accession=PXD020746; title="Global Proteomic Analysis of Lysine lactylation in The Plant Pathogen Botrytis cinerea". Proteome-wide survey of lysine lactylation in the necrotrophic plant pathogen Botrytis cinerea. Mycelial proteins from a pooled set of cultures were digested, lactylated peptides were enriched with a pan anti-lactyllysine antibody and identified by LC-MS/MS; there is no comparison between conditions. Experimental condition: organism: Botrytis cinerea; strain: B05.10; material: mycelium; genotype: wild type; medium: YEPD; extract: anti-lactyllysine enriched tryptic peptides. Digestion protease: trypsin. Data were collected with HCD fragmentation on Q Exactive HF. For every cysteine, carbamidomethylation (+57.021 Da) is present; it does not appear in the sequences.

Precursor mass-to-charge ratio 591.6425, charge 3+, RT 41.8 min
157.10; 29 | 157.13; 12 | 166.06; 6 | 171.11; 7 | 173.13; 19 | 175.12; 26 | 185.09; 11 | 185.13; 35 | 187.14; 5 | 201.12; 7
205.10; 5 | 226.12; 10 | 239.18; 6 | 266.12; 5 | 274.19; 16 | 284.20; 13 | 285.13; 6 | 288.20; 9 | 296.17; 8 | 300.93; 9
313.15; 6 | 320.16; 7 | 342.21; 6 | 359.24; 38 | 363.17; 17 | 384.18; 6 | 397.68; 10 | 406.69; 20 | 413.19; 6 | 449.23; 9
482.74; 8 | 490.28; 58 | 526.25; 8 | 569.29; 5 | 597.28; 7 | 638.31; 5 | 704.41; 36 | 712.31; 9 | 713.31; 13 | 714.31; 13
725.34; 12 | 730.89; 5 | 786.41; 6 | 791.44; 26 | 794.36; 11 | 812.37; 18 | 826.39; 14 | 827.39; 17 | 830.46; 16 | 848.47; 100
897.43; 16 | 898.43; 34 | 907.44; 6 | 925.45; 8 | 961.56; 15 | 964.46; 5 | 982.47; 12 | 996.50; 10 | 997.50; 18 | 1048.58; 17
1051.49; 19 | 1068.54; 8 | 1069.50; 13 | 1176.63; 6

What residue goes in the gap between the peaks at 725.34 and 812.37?
They sit 87.03 apart, and that matches serine (S) (residue mass 87.03).

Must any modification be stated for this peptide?
The answer is no.

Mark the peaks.
| m/z | ion |
|---|---|
| 175.12 | y1 |
| 288.20 | y2 |
| 359.24 | y3 |
| 490.28 | y4 |
| 296.17 | y5(2+) |
| 704.41 | y6 |
| 791.44 | y7 |
| 848.47 | y8 |
| 961.56 | y9 |
| 1048.58 | y10 |
| 1176.63 | y11 |
| 730.89 | y13(2+) |
| 185.09 | b2 |
| 313.15 | b3 |
| 597.28 | b5 |
| 725.34 | b6 |
| 363.17 | b6(2+) |
| 812.37 | b7 |
| 406.69 | b7(2+) |
| 925.45 | b8 |
| 982.47 | b9 |
| 1069.50 | b10 |
| 342.21 | y3-17 |
| 830.46 | y8-18 |
| 786.41 | y14-17(2+) |
| 794.36 | b7-18 |
| 397.68 | b7-18(2+) |
| 907.44 | b8-18 |
| 964.46 | b9-18 |
| 482.74 | b9-18(2+) |
| 1051.49 | b10-18 |
| 526.25 | b10-18(2+) |
| 157.10 | a2 |
| 157.13 | internal AI-28 |
| 171.11 | internal LG |
| 173.13 | internal SL-28 |
| 185.13 | internal AI |
| 201.12 | internal SL |
| 226.12 | internal PQ |
| 266.12 | internal HQ |
| 285.13 | internal FH |
| 413.19 | internal QFH |
| 638.31 | internal PQFHQ |

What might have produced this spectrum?
SPQFHQSLGSLTMAIR
Assignment confidence: 0.99

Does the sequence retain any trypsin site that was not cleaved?
There are none.

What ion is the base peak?
The annotation at m/z 848.47 is y8, which stands for the last 8 residues (GSLTMAIR), charge 1+.